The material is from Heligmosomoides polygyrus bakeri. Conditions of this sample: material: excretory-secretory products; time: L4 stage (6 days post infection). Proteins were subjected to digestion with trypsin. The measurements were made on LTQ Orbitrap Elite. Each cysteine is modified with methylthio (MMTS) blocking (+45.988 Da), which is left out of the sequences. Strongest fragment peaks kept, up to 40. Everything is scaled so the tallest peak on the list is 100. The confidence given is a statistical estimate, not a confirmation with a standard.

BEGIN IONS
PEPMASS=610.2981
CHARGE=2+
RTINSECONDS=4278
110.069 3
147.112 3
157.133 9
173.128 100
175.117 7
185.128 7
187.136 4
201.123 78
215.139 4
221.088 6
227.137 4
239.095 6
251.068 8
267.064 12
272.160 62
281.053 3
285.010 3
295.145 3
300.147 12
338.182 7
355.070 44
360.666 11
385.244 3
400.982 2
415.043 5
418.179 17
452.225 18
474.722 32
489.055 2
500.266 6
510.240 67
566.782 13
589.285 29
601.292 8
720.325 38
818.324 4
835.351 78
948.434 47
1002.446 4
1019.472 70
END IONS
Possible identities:
* SLALDMHNYR, probability 99%
Mods: none
Theoretical neutral mass: 1218.5815 Da
Precursor mass error: +0.1 ppm
Bond coverage: 9 of 9
Species: Heligmosomoides polygyrus
Residues whose order the peaks leave open: none
Labelled peaks: 173.128: a2, 201.123: b2, 835.351: y6, 1019.472: y8, 510.240: y8++, 272.160: b3, 948.434: y7, 720.325: y5, 474.722: y7++, 589.285: y4, 452.225: y3, 418.179: y6++, 566.782: y9++, 360.666: y5++, 157.133: int LA-CO, 601.292: prec-H2O++, 175.117: y1, 185.128: int LA, 338.182: y2, 500.266: b5, 818.324: y6-NH3, 1002.446: y8-NH3, 385.244: b4